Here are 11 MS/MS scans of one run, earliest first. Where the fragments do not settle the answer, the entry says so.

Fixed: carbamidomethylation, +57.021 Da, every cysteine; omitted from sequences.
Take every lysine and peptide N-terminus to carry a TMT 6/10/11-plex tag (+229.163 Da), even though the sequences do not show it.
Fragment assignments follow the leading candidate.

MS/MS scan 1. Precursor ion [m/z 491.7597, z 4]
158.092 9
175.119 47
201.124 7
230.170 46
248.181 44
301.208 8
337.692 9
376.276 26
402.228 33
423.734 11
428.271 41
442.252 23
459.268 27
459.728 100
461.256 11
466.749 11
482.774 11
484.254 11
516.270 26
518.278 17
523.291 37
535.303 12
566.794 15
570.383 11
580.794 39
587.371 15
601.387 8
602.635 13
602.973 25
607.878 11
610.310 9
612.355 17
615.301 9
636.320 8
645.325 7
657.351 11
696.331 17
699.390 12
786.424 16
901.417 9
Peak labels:
175.119	y1 +R
402.228	y7++
466.749	y8++ +E
523.291	y9++ +L
645.325	y11++ +ED
461.256	b3 +SSG
518.278	b4 +G
337.692	b5++ +R
459.728	b7++ +ED
516.270	b8++ +L
580.794	b9++ +E
696.331	b12++ +SSG
158.092	y1-NH3
442.252	y3-NH3
612.355	y5-NH3
699.390	y6-NH3
786.424	y7-NH3
636.320	y11-H2O++
657.351	b5-NH3
901.417	b7-NH3
615.301	b10-H2O++
230.170	intact tag
Call: SSGGREDLESSGLQRR at M+1 (confidence 99%)
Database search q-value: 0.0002

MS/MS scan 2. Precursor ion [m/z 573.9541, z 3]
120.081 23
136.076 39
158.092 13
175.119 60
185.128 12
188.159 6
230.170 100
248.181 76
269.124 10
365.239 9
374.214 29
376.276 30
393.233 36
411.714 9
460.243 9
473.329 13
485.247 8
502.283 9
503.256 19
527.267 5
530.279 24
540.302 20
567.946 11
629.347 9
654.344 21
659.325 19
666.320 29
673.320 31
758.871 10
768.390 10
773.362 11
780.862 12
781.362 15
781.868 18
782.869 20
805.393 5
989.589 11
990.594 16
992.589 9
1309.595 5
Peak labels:
175.119	y1 +R
374.214	y3 +AQ
503.256	y4 +E
666.320	y5 +Y
411.714	y6++ +R
393.233	b1 +Y
540.302	b2 +F
654.344	b3 +N
768.390	b4 +N
527.267	b6++ +ER
673.320	b8++ +YE
158.092	y1-NH3
485.247	y4-H2O
805.393	y6-NH3
1309.595	y10-NH3
365.239	a1
567.946	p-NH3+++
120.081	Imm-F
136.076	Imm-Y
230.170	intact tag
Call: YFNNERYEAQR at M+1 (confidence 99%)
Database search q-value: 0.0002

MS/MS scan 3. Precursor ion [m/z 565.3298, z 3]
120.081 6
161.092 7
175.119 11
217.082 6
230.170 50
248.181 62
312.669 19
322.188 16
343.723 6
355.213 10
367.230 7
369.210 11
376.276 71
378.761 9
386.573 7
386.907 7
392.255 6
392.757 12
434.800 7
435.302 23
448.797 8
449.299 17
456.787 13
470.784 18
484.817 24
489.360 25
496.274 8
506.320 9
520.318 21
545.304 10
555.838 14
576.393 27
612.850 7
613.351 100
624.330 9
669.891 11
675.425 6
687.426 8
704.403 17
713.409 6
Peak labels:
175.119	y1 +R
545.304	y5
496.274	b2 +EH
624.330	b4 +AG
312.669	b4++
369.210	b5++ +L
230.170	intact tag
Call: EHAGLAVQLVAAER at M+1 (confidence 30%)

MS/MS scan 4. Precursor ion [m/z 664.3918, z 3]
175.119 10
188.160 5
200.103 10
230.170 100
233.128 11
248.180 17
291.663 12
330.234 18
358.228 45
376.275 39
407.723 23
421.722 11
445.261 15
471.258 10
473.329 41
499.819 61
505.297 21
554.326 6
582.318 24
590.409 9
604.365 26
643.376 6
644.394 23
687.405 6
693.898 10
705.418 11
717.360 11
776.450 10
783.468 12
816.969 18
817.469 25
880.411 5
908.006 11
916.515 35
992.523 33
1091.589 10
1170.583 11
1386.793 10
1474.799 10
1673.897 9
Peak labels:
376.275	y1 +K
473.329	y2 +P
644.394	y4 +GN
499.819	y7++ +VVR
643.376	y10++ +ATD
1386.793	y11 +T
693.898	y11++
816.969	y13++ +FV
358.228	b1 +Q
505.297	b2 +F
604.365	b3 +V
705.418	b4 +T
776.450	b5 +A
992.523	b7 +TD
1091.589	b8 +V
783.468	y5-NH3
687.405	b4-H2O
330.234	a1
230.170	intact tag
817.469	y13++ iso1
Call: QFVTATDVVRGNPK at M+1 (confidence 99%)
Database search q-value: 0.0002

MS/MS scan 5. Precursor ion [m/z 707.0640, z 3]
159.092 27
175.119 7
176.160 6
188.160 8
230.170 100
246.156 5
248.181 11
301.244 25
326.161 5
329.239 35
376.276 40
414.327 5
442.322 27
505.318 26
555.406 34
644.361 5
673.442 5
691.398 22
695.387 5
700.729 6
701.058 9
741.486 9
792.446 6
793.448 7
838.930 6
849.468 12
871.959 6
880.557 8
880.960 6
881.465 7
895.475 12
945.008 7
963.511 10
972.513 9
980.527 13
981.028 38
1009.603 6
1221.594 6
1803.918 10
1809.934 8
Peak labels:
376.276	y1 +K
505.318	y2 +E
691.398	y3 +W
792.446	y4 +T
849.468	y5 +G
963.511	y6 +N
1221.594	y8 +EE
838.930	y11++ +IWR
895.475	y12++ +I
329.239	b1 +V
442.322	b2 +I
555.406	b3 +I
741.486	b4 +W
871.959	b12++
880.557	b5-NH3
1009.603	b6-NH3
301.244	a1
414.327	a2
700.729	p-H2O+++
701.058	p-NH3+++
159.092	Imm-W
230.170	intact tag
793.448	y4 iso1
Call: VIIWREENGTWEK at M+1 (confidence 99%)
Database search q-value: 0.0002

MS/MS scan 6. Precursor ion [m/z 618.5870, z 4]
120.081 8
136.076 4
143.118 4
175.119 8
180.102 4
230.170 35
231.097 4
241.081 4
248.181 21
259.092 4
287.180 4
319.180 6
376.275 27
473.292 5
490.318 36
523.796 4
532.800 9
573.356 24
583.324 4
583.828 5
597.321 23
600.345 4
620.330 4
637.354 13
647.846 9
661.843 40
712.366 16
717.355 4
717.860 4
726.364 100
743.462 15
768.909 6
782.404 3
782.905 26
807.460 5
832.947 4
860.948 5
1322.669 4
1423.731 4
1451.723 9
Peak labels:
376.275	y1 +K
490.318	y2 +N
637.354	y3 +M[Oxidation]
319.180	y3++
807.460	y5 +GL
532.800	b7++
597.321	b8++ +E
1322.669	b9 +E
661.843	b9++
1451.723	b10 +E
726.364	b10++
782.905	b11++ +L
860.948	b13++ +VG
473.292	y2-NH3
573.356	y3-CH4SO
620.330	y3-NH3
287.180	y3-CH4SO++
743.462	y5-CH4SO
523.796	b7-H2O++
717.355	b10-H2O++
1423.731	a10
231.097	int ET
241.081	int EE-H2O
259.092	int EE
120.081	Imm-F
230.170	intact tag
717.860	b10-H2O++ iso1
Call: FRSETITEEELVGLM[Oxidation]NK at M+1 (confidence 99%)
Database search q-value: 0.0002

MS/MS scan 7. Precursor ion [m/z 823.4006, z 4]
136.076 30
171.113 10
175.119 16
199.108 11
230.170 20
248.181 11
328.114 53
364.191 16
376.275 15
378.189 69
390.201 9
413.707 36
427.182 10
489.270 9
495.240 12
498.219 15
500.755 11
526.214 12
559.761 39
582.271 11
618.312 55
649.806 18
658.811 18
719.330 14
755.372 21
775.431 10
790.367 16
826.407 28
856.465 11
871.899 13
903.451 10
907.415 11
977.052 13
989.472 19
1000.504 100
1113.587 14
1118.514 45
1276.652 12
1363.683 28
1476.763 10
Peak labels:
175.119	y1 +R
582.271	y4 +MFE
719.330	y5 +H
790.367	y6 +A
903.451	y7 +L
1000.504	y8 +P
500.755	y8++
1113.587	y9 +L
1276.652	y10 +Y
1363.683	y11 +S
1476.763	y12 +I
390.201	b1 +C
489.270	b2 +V
618.312	b3 +E
755.372	b4 +H
378.189	b4++
826.407	b5 +A
413.707	b5++
989.472	b6 +Y
495.240	b6++
1118.514	b7 +E
559.761	b7++
658.811	b9++ +PT
871.899	b13++
907.415	b14++ +A
649.806	b9-H2O++
171.113	int VA
199.108	int PT
328.114	int PDD
427.182	int PDDV
498.219	int PDDVA
526.214	int PTPDD
136.076	Imm-Y
230.170	intact tag
Call: CVEHAYEPTPDDVAISYLPLAHMFER at M+1 (confidence 99%)
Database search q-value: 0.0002

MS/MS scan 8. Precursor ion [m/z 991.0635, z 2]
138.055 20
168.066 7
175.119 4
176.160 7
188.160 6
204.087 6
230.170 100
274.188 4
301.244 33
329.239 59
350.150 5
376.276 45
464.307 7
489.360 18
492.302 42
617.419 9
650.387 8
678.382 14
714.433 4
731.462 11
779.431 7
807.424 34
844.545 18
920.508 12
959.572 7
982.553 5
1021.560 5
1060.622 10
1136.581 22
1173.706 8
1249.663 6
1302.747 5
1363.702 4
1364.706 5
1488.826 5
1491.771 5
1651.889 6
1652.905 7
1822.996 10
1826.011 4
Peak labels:
376.276	y1 +K
489.360	y2 +I
617.419	y3 +Q
731.462	y4 +N
844.545	y5 +L
959.572	y6 +D
1060.622	y7 +T
1173.706	y8 +L
1302.747	y9 +E
1488.826	y10 +W
1651.889	y11 +Y
329.239	b1 +V
492.302	b2 +Y
678.382	b3 +W
807.424	b4 +E
920.508	b5 +L
1021.560	b6 +T
1136.581	b7 +D
1249.663	b8 +L
1363.702	b9 +N
1491.771	b10 +Q
714.433	y4-NH3
301.244	a1
464.307	a2
650.387	a3
779.431	a4
350.150	int YW
230.170	intact tag
1364.706	b9 iso1
1652.905	y11 iso1
Call: VYWELTDLNQIK at M+1 (confidence 99%)
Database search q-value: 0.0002

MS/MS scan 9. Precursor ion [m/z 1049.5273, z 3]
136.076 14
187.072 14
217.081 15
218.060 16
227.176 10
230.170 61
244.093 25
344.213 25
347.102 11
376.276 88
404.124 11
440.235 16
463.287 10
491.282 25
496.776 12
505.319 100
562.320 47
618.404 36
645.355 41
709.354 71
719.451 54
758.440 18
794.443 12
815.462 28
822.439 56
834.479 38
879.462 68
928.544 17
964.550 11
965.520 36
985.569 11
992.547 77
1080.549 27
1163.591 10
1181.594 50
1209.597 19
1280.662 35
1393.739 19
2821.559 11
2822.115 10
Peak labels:
376.276	y1 +K
505.319	y2 +E
618.404	y3 +I
719.451	y4 +T
834.479	y5 +D
965.520	y6 +M
1080.549	y7 +D
1181.594	y8 +T
1280.662	y9 +V
1393.739	y10 +I
344.213	b1 +N
491.282	b2 +F
562.320	b3 +A
709.354	b4 +M[Oxidation]
822.439	b5 +I
879.462	b6 +G
992.547	b7 +L
1209.597	b9 +GC
1163.591	y8-H2O
645.355	b4-CH4SO
758.440	b5-CH4SO
815.462	b6-CH4SO
928.544	b7-CH4SO
985.569	b8-CH4SO
463.287	a2
794.443	a5
964.550	a7
187.072	int GE
217.081	int TD
218.060	int GC
227.176	int II
244.093	int GEG
347.102	int CGE
404.124	int GCGE
230.170	intact tag
Call: NFAM[Oxidation]IGLGCGEGGEIIVTDMDTIEK at M+2 (confidence 99%)
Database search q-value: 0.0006

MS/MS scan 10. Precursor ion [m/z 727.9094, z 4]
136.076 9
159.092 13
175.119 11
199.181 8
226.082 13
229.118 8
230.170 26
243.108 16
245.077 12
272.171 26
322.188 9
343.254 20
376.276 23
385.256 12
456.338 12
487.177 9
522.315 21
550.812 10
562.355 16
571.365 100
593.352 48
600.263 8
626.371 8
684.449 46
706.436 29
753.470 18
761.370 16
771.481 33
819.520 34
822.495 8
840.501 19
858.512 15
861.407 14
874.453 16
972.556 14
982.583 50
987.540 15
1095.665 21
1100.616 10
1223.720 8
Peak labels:
175.119	y1 +R
272.171	y2 +P
385.256	y3 +L
522.315	y4 +H
593.352	y5 +A
706.436	y6 +I
819.520	y7 +L
982.583	y8 +Y
1095.665	y9 +L
1223.720	y10 +Q
343.254	b1 +L
456.338	b2 +L
571.365	b3 +D
684.449	b4 +L
771.481	b5 +S
858.512	b6 +S
972.556	b7 +N
1100.616	b8 +Q
753.470	b5-H2O
840.501	b6-H2O
229.118	int LD
243.108	int NQ
245.077	int DE
322.188	int IAH
487.177	int DENQ
136.076	Imm-Y
230.170	intact tag
Call: LLDLSSNQLIDENQLYLIAHLPR at M+1 (confidence 98%)
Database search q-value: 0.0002

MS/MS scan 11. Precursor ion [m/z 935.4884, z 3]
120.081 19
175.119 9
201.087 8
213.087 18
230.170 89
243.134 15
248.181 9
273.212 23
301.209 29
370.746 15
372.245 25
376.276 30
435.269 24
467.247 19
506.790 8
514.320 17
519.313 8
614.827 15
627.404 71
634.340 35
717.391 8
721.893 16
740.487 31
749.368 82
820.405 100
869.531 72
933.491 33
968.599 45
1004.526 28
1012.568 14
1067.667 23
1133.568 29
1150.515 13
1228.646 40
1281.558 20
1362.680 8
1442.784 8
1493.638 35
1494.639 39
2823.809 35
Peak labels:
175.119	y1 +R
717.391	y7
1150.515	y11
1281.558	y12 +M
1493.638	y14 +PD
301.209	b1 +A
514.320	b4 +GVG
627.404	b5 +L
740.487	b6 +L
869.531	b7 +E
968.599	b8 +V
1067.667	b9 +V
273.212	a1
230.170	intact tag
1494.639	y14 iso1
Call: AGVGLLEVVLEPDMSCGEEAATAVR at M+2 (confidence 90%)
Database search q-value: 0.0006

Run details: organism=Homo sapiens. Recorded for this sample: material: lung tissue; clinical group: never-smoker lung adenocarcinoma without EGFR or ALK alteration; extract: tryptic peptides, high-pH reversed-phase fraction, global proteome; fraction: 12. Enzyme: trypsin. The peptide ions were fragmented by HCD; the mass spectrometer was Q Exactive.